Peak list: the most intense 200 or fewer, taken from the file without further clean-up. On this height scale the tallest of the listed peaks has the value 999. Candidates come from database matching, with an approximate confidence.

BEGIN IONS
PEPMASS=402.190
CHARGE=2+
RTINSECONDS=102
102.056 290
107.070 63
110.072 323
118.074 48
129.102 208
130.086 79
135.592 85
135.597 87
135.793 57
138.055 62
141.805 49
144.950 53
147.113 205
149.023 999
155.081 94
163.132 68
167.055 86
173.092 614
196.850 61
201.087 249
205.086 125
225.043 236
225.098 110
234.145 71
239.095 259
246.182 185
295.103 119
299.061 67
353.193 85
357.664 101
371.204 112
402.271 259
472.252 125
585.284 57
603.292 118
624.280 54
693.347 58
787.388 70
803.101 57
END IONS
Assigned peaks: y1 +K 147.113; y2 +S 234.145; y3 +H 371.204; y4 +T 472.252; y5 +M 603.292; b2 +AE 201.087; y1-H2O 129.102; y1-NH3 130.086; y3-H2O 353.193; y5-H2O 585.284; y6-H2O++ 357.664; a2 173.092; imm. E 102.056; imm. H 110.072
Peptide matches:
  AEMTHSK - confident, 99%
Chemical formula: C32H54N10O12S; Monoisotopic mass: 802.3643 Da; Bond coverage: 5 of 6; Protein: Epithelial cell adhesion molecule (Epcam, Q99JW5); Measured neutral mass: 802.365 Da

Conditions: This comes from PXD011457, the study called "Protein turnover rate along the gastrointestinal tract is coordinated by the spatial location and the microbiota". Derived from Mus musculus. Enzymatic digestion was performed using trypsin. Fragment ions were generated by HCD.